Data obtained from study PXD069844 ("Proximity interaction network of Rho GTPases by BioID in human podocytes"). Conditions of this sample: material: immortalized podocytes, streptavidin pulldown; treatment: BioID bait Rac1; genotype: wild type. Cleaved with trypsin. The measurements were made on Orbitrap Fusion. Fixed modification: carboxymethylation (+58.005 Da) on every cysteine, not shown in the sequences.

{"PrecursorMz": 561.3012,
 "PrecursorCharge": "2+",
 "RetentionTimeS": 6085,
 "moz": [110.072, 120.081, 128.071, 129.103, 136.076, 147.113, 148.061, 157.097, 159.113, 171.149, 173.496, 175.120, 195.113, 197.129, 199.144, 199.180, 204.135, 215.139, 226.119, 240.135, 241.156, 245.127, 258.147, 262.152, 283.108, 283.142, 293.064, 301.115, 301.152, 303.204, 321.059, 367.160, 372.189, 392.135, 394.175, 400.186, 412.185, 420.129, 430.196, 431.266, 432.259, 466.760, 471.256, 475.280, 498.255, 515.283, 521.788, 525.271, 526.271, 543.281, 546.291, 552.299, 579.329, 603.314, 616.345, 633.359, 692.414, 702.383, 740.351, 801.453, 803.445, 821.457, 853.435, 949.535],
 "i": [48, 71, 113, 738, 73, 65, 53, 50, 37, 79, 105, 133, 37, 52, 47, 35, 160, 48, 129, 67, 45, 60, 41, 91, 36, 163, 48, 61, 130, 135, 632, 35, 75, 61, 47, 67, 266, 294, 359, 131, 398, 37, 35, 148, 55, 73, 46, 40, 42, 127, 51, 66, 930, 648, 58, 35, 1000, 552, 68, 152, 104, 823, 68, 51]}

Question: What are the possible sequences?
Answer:
  GDKEIFGISR [near certain]

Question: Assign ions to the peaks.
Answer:
692.41 → y6+
579.33 → y5+
821.46 → y7+
432.26 → y4+
430.20 → b4+
412.19 → b4-H2O+
283.14 → b3-H2O+
475.28 → y8++
175.12 → y1+
431.27 → int IFGI
301.15 → b3+
543.28 → b5+
803.45 → y7-H2O+
262.15 → y2+
515.28 → a5+
120.08 → F immonium
240.14 → int KE-H2O
552.30 → p-H2O++
245.13 → y2-NH3+
258.15 → int KE
525.27 → b5-H2O+

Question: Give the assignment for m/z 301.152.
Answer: m/z 301.152: b3+, the first 3 residues (GDK), charge 1+.

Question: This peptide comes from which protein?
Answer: Bifunctional ligase/repressor BirA (birA, P06709, Escherichia coli), residues 281 to 290.

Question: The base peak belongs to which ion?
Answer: It is y6+ at m/z 692.414: the last 6 residues (IFGISR), charge 1+.